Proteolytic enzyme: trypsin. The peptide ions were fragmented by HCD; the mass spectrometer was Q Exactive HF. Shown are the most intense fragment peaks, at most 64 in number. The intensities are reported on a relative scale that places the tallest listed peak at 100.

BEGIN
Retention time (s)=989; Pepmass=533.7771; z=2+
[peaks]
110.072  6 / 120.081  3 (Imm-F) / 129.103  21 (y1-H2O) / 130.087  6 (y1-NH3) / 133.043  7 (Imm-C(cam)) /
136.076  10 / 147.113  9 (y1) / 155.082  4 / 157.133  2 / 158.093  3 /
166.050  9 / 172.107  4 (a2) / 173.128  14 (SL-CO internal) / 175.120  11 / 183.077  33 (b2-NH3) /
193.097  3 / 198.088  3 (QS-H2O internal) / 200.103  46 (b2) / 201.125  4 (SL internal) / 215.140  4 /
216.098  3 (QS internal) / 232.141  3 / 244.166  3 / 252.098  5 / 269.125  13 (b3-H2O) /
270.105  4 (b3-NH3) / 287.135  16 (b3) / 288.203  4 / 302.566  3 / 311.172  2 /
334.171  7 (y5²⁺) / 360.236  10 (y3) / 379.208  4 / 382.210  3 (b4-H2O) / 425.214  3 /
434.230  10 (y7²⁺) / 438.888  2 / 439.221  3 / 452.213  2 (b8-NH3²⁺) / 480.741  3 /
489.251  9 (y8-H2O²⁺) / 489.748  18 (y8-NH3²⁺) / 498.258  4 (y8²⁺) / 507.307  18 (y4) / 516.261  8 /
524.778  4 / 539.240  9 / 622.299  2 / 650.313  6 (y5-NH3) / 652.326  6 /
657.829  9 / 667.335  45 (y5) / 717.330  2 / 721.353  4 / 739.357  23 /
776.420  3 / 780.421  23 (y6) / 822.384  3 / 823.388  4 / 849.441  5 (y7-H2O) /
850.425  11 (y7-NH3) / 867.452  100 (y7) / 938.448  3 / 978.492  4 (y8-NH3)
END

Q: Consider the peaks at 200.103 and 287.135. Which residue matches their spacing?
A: The two peaks differ by 87.032; this matches serine (S), residue mass 87.032.

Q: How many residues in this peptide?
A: Its length is 9 residues.

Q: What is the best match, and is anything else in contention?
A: AQSLC[Carbamidomethyl]FGRK
Chance of being right: 99%

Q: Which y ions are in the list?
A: y1, y3, y4, y5, y6, y7 and y8.

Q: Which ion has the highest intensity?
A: Identity of m/z 867.452: y7 - the last 7 residues (SLCFGRK), charge 1+.

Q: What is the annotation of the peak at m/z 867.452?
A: The ion y7 accounts for m/z 867.452: the last 7 residues (SLCFGRK), charge 1+.

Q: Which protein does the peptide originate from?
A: Uncharacterized protein (GEV33_007341, A0A8J6LCG1), residues 62 to 70 (not unique: other genes encoding it, 3).